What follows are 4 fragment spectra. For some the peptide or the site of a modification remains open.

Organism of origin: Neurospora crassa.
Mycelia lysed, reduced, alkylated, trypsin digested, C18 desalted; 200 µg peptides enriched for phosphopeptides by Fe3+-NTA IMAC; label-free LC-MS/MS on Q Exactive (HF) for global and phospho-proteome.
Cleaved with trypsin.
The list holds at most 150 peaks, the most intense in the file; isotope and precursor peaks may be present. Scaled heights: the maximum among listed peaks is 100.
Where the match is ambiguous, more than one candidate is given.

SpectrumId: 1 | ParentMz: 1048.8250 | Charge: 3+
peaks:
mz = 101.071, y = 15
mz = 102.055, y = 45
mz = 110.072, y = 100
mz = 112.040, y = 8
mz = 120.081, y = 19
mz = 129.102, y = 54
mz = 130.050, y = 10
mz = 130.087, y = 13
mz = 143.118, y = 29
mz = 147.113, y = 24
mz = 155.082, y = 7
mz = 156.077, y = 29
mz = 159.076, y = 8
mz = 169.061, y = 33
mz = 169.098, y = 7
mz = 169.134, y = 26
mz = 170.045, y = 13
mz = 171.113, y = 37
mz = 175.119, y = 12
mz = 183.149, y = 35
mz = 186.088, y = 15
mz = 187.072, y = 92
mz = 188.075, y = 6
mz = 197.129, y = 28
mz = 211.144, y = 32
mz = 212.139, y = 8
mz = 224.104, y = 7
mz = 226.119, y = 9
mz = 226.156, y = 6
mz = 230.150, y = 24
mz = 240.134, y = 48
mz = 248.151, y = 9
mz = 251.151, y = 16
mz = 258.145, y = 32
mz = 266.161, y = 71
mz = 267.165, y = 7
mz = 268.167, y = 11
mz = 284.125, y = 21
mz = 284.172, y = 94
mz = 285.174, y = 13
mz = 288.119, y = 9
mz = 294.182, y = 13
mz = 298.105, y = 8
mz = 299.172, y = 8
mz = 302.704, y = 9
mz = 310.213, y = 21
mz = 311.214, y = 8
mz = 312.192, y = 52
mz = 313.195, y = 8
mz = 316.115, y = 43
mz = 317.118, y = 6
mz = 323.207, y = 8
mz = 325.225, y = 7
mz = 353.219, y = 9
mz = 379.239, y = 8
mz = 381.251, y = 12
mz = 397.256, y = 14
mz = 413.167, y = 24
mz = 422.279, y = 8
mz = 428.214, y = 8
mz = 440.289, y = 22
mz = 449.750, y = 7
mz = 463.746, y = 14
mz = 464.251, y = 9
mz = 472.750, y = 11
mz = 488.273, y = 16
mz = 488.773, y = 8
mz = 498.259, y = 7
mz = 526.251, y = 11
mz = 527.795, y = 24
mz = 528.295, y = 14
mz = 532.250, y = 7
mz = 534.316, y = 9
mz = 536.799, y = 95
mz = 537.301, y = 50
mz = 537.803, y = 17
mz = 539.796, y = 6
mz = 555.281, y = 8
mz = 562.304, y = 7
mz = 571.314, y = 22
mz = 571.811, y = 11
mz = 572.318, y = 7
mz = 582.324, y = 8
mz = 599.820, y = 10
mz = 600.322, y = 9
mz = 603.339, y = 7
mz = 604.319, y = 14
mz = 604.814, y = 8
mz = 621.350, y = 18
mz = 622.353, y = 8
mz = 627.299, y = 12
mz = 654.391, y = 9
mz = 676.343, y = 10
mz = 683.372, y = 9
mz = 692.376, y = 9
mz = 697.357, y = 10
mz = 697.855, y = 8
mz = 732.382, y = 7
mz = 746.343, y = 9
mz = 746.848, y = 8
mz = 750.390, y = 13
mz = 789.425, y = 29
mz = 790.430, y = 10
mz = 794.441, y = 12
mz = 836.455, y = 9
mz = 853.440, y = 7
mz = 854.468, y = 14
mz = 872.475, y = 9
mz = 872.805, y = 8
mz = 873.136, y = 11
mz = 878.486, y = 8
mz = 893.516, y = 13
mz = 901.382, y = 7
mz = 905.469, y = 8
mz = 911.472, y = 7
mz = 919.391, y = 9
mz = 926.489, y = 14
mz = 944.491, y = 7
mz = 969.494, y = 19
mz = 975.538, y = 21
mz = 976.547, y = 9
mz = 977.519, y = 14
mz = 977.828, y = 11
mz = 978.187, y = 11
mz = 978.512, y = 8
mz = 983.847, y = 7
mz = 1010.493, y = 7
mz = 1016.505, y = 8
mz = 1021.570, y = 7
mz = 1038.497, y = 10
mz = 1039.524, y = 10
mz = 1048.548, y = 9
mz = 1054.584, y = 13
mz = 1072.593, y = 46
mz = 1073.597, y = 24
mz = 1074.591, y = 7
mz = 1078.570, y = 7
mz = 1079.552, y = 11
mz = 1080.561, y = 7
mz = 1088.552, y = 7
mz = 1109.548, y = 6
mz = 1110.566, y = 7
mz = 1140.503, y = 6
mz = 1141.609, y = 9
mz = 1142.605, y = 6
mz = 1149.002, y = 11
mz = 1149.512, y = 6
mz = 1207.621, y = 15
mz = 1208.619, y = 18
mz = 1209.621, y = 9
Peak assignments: 147.113 [y1 +K], 284.172 [y2 +H], 397.256 [y3 +I], 534.316 [y4 +H], 621.350 [y5 +S], 750.390 [y6 +E], 878.486 [y7 +K], 975.538 [y8 +P], 488.273 [y8++], 1072.593 [y9 +P], 536.799 [y9++], 130.050 [b1 +(ac)-S], 187.072 [b2 +G], 316.115 [b3 +E], 413.167 [b4 +P], 526.251 [b5 +L], 627.299 [b6 +T], 854.468 [b8 +KV], 969.494 [b9 +D], 746.343 [b14++], 129.102 [y1-H2O], 130.087 [y1-NH3], 266.161 [y2-H2O], 603.339 [y5-H2O], 604.319 [y5-NH3], 732.382 [y6-H2O], 1054.584 [y9-H2O], 527.795 [y9-H2O++], 1141.609 [y10-H3PO4], 571.314 [y10-H3PO4++], 169.061 [b2-H2O], 298.105 [b3-H2O], 836.455 [b8-H2O], 1109.548 [b11-H3PO4], 555.281 [b11-H3PO4++], 1208.619 [b12-H3PO4], 697.357 [b14-H3PO4++], 102.055 [a1], 159.076 [a2], 288.119 [a3], 498.259 [a5], 143.118 [AV-CO internal], 171.113 [AV internal], 183.149 [PL-CO internal], 186.088 [QG internal], 211.144 [PL internal], 212.139 [TK-H2O internal], 226.156 [PK internal], 230.150 [TK internal], 240.134 [KE-H2O internal], 251.151 [HI internal], 258.145 [KE internal], 284.125 [GEP internal], 294.182 [PLT-H2O internal], 299.172 [AVQ internal], 312.192 [PLT internal], 323.207 [PPK internal], 428.214 [QGLE internal], 440.289 [PLTK internal], 676.343 [PPKESH internal], 692.376 [PKESHI internal], 101.071 [imm. Q], 110.072 [imm. H], 188.075 [b2 isotope], 267.165 [y2-H2O isotope], 285.174 [y2 isotope], 313.195 [PLT internal isotope], 317.118 [b3 isotope], 488.773 [y8++ isotope], 528.295 [y9-H2O++ isotope], 537.301 [y9++ isotope], 537.803 [y9++ 2nd isotope], 571.811 [y10-H3PO4++ isotope], 572.318 [y10-H3PO4++ 2nd isotope], 622.353 [y5 isotope], 697.855 [b14-H3PO4++ isotope], 746.848 [b14++ isotope], 976.547 [y8 isotope], 1073.597 [y9 isotope], 1074.591 [y9 2nd isotope], 1142.605 [y10-H3PO4 isotope], 1209.621 [b12-H3PO4 isotope]
Best hit: (ac)-SGEPLTKVDS(ph)AVQGLEATS(ph)PPKESHIHK (0.98)
Mods: acetylation on the N-terminus, phosphorylation on S10 and phosphorylation on S19; Error: -1.5 ppm; Cleavages seen: 18 of 27; Order taken from the database: K7-V8, S10-G14, L15-S19

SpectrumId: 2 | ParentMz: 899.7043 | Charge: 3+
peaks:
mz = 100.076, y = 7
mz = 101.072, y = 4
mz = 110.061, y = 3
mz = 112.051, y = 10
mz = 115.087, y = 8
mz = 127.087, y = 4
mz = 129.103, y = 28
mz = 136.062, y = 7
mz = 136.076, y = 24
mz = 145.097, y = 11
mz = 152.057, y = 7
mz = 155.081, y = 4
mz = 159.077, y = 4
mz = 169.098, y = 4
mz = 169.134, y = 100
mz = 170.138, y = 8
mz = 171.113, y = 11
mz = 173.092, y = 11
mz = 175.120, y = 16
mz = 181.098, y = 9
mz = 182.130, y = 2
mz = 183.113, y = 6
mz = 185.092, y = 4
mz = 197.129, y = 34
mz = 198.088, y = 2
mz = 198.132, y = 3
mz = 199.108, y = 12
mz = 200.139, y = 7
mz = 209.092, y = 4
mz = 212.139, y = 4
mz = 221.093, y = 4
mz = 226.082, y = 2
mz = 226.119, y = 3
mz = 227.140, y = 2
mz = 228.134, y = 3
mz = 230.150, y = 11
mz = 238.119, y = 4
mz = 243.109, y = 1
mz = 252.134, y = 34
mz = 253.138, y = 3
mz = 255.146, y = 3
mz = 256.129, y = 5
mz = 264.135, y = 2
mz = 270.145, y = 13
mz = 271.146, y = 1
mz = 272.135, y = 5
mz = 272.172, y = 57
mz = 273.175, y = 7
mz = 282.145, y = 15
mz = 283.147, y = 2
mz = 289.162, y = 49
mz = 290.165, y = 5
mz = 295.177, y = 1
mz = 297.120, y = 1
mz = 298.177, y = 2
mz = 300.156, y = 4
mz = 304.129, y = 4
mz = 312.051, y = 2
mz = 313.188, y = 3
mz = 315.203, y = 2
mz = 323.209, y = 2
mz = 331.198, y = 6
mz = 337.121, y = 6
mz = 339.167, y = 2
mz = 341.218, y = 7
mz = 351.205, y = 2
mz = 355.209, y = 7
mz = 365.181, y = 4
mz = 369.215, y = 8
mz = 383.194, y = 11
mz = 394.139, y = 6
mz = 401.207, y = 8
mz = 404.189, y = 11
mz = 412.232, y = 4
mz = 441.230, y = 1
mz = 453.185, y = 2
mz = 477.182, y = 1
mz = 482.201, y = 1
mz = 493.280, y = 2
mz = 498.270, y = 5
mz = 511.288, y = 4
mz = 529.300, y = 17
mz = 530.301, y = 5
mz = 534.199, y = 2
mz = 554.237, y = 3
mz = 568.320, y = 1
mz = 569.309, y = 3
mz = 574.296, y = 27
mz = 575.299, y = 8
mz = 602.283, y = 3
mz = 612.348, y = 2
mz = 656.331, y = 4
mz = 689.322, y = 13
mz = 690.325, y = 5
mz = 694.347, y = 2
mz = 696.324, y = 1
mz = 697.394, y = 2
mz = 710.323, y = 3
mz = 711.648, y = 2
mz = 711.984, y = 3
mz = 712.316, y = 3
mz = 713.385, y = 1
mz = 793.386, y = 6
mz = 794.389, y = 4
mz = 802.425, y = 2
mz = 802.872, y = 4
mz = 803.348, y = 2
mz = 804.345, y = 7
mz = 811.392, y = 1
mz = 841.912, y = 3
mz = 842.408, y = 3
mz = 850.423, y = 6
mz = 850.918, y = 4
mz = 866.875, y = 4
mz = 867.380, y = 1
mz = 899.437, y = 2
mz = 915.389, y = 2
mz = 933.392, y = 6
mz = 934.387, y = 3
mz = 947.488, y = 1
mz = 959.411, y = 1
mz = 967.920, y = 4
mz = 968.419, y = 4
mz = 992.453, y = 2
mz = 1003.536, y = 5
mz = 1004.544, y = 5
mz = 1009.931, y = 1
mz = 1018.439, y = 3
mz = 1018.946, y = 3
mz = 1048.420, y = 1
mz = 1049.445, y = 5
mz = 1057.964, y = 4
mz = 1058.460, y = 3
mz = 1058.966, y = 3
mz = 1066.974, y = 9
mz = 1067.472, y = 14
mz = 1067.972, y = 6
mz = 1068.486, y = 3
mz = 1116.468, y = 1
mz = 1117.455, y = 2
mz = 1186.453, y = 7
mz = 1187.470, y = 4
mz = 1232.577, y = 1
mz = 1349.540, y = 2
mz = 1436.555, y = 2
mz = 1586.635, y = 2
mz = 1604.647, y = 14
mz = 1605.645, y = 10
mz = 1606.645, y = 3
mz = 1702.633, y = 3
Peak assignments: 175.120 [y1 +R], 289.162 [y2 +N], 404.189 [y3 +D], 574.296 [y5 +GI], 689.322 [y6 +D], 804.345 [y7 +D], 933.392 [y8 +E], 1048.420 [y9 +D], 173.092 [b2 +AT], 270.145 [b3 +P], 369.215 [b4 +V], 272.135 [y2-NH3], 915.389 [y8-H2O], 1702.633 [y15-H3PO4], 155.081 [b2-H2O], 252.134 [b3-H2O], 351.205 [b4-H2O], 145.097 [a2], 341.218 [a4], 282.145 [PTT-H2O internal], 298.177 [TPV internal], 300.156 [PTT internal], 313.188 [TTK-H2O internal], 331.198 [TTK internal], 529.300 [PTTTK internal], 136.076 [imm. Y], 253.138 [b3-H2O isotope], 271.146 [b3 isotope], 283.147 [PTT-H2O internal isotope], 290.165 [y2 isotope], 530.301 [PTTTK internal isotope], 575.299 [y5 isotope], 690.325 [y6 isotope], 934.387 [y8 isotope]
Best hit: ATPVPTTTKPAS(ph)YSS(ph)DEDDGIDNR (0.25) / ATPVPTTTKPASYS(ph)S(ph)DEDDGIDNR (0.20) / ATPVPTTTKPAS(ph)YS(ph)SDEDDGIDNR (0.15) / ATPVPTTTKPASY(ph)SS(ph)DEDDGIDNR (0.05) / something else (0.35)

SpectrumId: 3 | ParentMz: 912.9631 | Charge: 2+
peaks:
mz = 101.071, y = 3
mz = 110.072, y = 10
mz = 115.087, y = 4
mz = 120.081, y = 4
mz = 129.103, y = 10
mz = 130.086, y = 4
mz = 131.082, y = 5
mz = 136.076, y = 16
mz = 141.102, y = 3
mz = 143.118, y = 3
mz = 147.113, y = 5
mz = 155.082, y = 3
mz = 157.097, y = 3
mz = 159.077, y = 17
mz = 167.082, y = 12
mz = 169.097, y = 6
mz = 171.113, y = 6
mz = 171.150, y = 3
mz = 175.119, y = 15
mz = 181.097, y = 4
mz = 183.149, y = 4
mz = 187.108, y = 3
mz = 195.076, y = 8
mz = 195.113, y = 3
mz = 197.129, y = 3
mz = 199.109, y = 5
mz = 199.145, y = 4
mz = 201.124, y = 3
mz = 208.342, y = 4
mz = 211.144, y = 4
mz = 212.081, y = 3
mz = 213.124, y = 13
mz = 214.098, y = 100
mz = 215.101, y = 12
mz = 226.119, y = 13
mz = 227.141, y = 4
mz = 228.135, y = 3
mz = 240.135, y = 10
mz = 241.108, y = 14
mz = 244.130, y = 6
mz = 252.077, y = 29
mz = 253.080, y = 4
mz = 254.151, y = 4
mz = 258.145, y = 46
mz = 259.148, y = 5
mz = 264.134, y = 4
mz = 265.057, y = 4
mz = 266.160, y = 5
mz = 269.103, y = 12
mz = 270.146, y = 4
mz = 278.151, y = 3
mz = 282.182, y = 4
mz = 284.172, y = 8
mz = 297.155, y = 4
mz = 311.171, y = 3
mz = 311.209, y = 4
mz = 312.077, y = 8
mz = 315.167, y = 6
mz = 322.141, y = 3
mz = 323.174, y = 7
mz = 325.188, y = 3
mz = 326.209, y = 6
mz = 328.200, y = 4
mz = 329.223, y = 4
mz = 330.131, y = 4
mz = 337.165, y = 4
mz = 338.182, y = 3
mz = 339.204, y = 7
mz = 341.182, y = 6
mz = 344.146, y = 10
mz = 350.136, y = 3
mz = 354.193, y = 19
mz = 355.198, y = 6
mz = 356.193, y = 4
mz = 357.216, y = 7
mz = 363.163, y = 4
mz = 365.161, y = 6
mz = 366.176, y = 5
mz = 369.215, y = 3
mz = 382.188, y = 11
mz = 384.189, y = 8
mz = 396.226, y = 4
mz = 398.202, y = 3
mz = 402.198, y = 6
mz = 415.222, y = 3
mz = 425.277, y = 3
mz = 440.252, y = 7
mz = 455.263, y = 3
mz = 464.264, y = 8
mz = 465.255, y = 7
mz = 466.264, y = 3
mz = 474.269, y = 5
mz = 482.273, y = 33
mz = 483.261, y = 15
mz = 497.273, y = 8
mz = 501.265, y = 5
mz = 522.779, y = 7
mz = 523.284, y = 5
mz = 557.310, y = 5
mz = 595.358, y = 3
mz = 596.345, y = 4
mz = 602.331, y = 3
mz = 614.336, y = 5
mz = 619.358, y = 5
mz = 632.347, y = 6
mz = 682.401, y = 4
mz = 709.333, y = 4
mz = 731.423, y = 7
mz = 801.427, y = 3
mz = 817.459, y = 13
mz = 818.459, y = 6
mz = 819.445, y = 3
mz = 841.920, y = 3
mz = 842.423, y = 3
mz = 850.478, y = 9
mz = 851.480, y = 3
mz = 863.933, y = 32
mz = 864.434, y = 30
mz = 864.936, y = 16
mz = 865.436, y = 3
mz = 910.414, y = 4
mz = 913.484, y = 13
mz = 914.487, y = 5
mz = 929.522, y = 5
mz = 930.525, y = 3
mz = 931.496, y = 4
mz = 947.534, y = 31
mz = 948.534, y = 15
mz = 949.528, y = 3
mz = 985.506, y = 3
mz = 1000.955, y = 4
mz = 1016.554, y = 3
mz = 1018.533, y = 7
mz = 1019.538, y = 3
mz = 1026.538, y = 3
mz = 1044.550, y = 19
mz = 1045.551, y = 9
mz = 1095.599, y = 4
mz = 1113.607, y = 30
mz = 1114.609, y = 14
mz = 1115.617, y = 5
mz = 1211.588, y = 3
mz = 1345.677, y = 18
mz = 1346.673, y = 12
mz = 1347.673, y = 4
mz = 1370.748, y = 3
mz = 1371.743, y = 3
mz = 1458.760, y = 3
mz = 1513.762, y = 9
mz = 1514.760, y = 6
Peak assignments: 147.113 [y1 +K], 284.172 [y2 +H], 482.273 [y4 +PT], 595.358 [y5 +L], 850.478 [y8 +PAS], 947.534 [y9 +P], 474.269 [y9++], 1211.588 [y11 +PS(ph)], 159.077 [b2 +SA], 258.145 [b3 +V], 357.216 [b4 +V], 501.265 [b6 +GS], 129.103 [y1-H2O], 130.086 [y1-NH3], 266.160 [y2-H2O], 464.264 [y4-H2O], 929.522 [y9-H2O], 1016.554 [y10-H3PO4], 1113.607 [y11-H3PO4], 557.310 [y11-H3PO4++], 1370.748 [y14-H3PO4], 240.135 [b3-H2O], 339.204 [b4-H2O], 396.226 [b5-H2O], 483.261 [b6-H2O], 596.345 [b7-H2O], 131.082 [a2], 226.119 [VGS-H2O internal], 244.130 [VGS internal], 355.198 [GSLP internal], 369.215 [PASL internal], 466.264 [PPASL internal], 110.072 [imm. H], 259.148 [b3 isotope], 851.480 [y8 isotope], 930.525 [y9-H2O isotope], 948.534 [y9 isotope], 1114.609 [y11-H3PO4 isotope], 1115.617 [y11-H3PO4 2nd isotope], 1371.743 [y14-H3PO4 isotope]
Best hit: SAVVGSLPS(ph)PPASLPTHK (0.99)
Mods: phosphorylation on S9; Error: -3.6 ppm; Cleavages seen: 11 of 17; Order taken from the database: S1-A2, G5-S6, P8-S9, P11-S13, P15-T16

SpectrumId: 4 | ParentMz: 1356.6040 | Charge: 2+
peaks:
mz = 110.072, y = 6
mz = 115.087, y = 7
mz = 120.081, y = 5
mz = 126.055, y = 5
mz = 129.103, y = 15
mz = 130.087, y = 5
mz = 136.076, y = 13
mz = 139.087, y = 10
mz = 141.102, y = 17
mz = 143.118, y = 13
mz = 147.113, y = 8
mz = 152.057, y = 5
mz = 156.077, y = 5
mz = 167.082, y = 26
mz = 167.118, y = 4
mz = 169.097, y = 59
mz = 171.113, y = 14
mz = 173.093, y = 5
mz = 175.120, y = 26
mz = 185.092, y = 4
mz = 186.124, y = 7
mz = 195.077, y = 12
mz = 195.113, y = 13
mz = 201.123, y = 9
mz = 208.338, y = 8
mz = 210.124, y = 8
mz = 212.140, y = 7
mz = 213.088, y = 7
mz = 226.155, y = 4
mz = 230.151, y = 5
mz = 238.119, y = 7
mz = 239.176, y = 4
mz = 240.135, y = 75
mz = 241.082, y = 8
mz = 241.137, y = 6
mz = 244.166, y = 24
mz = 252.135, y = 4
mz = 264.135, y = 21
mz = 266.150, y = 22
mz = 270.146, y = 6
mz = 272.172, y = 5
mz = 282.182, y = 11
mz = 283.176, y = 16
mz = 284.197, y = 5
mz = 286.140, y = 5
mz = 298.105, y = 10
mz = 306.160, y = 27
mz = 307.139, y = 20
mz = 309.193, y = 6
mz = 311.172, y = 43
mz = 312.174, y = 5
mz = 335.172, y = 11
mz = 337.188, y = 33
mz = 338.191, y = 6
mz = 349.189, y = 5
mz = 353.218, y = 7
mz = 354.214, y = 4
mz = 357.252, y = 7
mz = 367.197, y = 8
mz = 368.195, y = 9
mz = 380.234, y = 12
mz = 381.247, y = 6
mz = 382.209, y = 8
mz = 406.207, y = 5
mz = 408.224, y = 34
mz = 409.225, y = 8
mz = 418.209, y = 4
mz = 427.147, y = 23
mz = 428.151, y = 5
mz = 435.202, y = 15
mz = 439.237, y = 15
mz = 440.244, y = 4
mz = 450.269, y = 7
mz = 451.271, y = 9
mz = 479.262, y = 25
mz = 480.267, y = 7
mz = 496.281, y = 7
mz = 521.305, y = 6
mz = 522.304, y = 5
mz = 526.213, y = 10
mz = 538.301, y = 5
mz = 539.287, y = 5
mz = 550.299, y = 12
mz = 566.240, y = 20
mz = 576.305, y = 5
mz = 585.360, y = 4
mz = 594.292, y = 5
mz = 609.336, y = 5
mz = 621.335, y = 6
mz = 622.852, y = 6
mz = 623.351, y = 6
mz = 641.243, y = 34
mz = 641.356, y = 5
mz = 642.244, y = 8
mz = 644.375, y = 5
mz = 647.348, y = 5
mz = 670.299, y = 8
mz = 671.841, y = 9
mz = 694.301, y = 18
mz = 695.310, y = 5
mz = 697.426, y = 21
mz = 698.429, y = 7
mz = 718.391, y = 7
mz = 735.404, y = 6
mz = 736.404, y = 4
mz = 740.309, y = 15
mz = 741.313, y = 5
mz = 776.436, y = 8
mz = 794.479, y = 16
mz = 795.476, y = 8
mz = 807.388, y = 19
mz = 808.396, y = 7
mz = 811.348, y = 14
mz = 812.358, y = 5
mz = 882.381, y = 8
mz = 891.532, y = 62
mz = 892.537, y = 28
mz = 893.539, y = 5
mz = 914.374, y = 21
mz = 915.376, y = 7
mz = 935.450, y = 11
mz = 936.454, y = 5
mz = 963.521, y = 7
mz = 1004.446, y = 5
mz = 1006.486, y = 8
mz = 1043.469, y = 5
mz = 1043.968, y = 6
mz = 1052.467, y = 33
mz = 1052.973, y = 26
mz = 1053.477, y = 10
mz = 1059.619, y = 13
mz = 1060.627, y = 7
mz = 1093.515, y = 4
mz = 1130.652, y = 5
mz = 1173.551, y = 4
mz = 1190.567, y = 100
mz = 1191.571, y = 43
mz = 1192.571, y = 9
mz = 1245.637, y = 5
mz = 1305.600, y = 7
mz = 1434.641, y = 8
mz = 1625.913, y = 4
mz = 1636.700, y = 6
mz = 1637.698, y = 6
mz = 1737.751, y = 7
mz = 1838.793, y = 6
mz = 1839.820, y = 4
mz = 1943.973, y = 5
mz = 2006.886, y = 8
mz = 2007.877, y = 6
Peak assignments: 175.120 [y1 +R], 306.160 [y2 +M], 435.202 [y3 +E], 566.240 [y4 +M], 694.301 [y5 +Q], 807.388 [y6 +L], 935.450 [y7 +Q], 1006.486 [y8 +A], 1093.515 [y9 +S], 1190.567 [y10 +P], 1305.600 [y11 +D], 1434.641 [y12 +E], 1636.700 [y14 +SD], 1737.751 [y15 +T], 1838.793 [y16 +T], 2006.886 [y18 +PA], 1052.467 [y19++ +P], 171.113 [b2 +GI], 284.197 [b3 +L], 1173.551 [y10-NH3], 1043.469 [y19-H2O++], 353.218 [b4-H2O], 776.436 [b9-H3PO4], 143.118 [a2], 252.135 [PAT-H2O internal], 266.150 [PPA internal], 270.146 [PAT internal], 367.197 [PPAT internal], 695.310 [y5 isotope], 808.396 [y6 isotope], 936.454 [y7 isotope], 1043.968 [y19-H2O++ isotope], 1052.973 [y19++ isotope], 1053.477 [y19++ 2nd isotope], 1191.571 [y10 isotope], 1192.571 [y10 2nd isotope], 1637.698 [y14 isotope], 2007.877 [y18 isotope]
Best hit: GILSAS(ph)PPATTSDEDPSAQLQMEMR (0.80) / GILS(ph)ASPPATTSDEDPSAQLQMEMR (0.20)